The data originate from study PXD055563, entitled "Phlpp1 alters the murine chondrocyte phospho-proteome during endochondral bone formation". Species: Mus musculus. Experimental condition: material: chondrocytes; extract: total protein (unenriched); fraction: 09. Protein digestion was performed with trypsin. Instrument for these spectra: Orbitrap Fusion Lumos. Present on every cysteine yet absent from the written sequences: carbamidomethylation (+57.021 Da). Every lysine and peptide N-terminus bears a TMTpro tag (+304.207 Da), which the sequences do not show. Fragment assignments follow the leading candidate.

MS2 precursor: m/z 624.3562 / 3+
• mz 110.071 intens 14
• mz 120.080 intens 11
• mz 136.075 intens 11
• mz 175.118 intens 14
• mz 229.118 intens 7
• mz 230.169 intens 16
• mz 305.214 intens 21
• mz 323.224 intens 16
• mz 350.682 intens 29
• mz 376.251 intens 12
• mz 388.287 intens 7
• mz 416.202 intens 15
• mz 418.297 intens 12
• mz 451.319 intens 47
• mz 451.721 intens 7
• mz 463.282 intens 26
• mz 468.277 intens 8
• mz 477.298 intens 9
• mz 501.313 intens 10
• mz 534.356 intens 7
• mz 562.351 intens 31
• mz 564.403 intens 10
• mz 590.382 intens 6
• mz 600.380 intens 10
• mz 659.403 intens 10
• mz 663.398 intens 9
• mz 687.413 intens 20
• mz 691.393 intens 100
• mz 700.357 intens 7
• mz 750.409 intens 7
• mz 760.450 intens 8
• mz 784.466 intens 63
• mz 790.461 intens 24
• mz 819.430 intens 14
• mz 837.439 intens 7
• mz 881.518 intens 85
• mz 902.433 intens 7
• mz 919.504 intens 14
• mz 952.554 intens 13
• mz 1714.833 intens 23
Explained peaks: 175.118 y1, 501.313 y4, 600.380 y5, 687.413 y6, 784.466 y7, 881.518 y8, 952.554 y9, 376.251 b1, 463.282 b2, 562.351 b3, 691.393 b4, 790.461 b5, 919.504 b6, 534.356 a3, 663.398 a4, 229.118 internal VE, 305.214 tag ion
Candidate: ASVEVEAPPSVVLNR, probability 99%
Modifications: only the fixed ones | Calculated mass: 1870.0485 Da | Matched intensity: 61% | Bonds covered: 12 of 14 | Observed mass: 1870.047 Da | Residues the ladder does not order: V12-N14